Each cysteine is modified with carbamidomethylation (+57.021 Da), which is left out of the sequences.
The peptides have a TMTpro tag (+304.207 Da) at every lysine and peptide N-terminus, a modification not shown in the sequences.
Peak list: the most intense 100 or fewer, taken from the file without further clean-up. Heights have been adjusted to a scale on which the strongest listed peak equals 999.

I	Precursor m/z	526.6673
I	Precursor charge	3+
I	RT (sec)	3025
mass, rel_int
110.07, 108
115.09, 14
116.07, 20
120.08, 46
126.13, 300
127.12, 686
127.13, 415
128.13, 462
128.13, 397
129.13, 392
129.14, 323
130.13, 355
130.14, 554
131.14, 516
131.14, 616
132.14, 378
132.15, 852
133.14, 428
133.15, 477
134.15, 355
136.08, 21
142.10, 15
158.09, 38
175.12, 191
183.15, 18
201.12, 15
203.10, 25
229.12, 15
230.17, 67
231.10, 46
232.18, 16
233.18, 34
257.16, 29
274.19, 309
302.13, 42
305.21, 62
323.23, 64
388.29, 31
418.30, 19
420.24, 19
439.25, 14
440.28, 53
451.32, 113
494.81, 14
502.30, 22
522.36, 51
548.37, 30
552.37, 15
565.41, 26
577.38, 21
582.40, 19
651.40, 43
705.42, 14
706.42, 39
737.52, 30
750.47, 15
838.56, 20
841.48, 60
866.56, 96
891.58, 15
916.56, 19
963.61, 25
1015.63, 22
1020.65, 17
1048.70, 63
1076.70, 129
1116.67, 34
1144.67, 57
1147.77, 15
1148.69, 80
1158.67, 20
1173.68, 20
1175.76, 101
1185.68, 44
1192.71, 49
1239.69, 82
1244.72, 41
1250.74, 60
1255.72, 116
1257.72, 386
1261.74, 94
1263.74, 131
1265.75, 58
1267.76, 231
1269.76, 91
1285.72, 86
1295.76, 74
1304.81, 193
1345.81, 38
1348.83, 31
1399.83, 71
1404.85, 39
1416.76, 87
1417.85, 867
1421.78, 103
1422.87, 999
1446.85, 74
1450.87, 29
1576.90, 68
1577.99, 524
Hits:
  KEPIVEVR: confident
Mods: only the fixed ones; Calculated monoisotopic mass: 1576.9798 Da; Error: +0.2 ppm; Matched intensity: 64%; Backbone bonds with an ion: 7 of 7; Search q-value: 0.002; Organism: Rattus norvegicus; Order not shown by the fragments: none
Explained peaks: 126.13: reporter ion; 127.12: reporter ion; 127.13: reporter ion; 128.13: reporter ion; 128.13: reporter ion; 129.13: reporter ion; 129.14: reporter ion; 130.13: reporter ion; 130.14: reporter ion; 131.14: reporter ion; 131.14: reporter ion; 132.14: reporter ion; 132.15: reporter ion; 133.14: reporter ion; 133.15: reporter ion; 134.15: reporter ion; 158.09: y1-NH3; 175.12: y1; 257.16: y2-NH3; 274.19: y2; 305.21: intact tag; 502.30: y4; 737.52: b1; 838.56: a2; 841.48: y7; 866.56: b2; 963.61: b3; 1048.70: a4; 1076.70: b4; 1147.77: a5; 1175.76: b5; 1304.81: b6; 1577.99: prec

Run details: This sample is of Rattus norvegicus origin. Experimental condition: material: hippocampus; time: young adult (8 weeks old at start); tmt mix: ethanol gavage and water gavage rats; fraction: 4. The proteins had been digested by trypsin. Data were collected on Q Exactive HF.